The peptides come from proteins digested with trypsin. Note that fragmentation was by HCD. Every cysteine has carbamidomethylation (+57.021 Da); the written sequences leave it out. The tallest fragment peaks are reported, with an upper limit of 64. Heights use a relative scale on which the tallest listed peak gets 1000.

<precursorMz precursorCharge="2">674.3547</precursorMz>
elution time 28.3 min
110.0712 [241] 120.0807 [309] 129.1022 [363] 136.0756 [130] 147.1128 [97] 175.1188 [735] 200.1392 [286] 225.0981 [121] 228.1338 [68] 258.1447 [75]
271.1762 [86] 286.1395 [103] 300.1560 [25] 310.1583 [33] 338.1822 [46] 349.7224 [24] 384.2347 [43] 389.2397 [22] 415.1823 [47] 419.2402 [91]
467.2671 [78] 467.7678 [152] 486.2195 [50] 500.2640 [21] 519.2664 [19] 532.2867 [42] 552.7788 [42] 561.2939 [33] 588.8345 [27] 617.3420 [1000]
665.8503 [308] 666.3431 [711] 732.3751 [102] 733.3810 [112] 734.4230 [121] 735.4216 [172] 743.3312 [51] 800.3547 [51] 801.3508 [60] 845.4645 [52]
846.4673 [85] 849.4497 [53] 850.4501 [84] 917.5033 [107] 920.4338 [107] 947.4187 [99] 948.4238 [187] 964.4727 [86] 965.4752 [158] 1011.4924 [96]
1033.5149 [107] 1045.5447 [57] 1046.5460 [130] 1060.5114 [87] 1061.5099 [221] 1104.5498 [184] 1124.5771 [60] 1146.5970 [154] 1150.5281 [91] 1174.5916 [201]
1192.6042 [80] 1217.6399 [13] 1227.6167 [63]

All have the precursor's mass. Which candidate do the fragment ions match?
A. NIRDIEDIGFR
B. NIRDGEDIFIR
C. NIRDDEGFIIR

Choose C, NIRDDEGFIIR. How many b and y ions does each candidate match? 6 for A, 8 for B and 11 for C.

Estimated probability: 0.99
Peak annotations:
mz,ion
120.0807,imm F
175.1188,y_1
200.1392,a_2
228.1338,b_2
271.1762,y_2-17
384.2347,b_3
617.3420,y_10^2
665.8503,precursor-17^2
734.4230,y_6
743.3312,b_6
800.3547,b_7
849.4497,y_7
947.4187,b_8
964.4727,y_8
1060.5114,b_9